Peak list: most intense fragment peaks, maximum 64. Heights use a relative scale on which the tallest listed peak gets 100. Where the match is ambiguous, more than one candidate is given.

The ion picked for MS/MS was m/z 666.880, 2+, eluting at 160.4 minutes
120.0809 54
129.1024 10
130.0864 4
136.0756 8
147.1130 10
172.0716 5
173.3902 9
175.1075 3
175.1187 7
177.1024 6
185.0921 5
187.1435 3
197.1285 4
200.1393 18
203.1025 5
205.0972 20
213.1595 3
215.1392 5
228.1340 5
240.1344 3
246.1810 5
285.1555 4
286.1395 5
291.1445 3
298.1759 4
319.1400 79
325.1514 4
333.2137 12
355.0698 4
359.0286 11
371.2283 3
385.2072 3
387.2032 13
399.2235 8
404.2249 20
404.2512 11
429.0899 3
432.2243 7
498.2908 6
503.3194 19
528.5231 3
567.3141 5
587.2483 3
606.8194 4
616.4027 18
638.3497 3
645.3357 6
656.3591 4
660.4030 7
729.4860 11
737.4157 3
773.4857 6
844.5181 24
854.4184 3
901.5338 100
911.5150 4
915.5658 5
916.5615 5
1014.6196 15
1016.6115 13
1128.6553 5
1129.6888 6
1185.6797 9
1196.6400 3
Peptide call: no confident match
Measured neutral mass: 1331.745 Da

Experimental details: Sample details: organism: human gut microbiota; material: fecal microbes (stool). Protease for the digest: trypsin. Fragmentation was carried out by HCD, with Orbitrap Fusion as the instrument.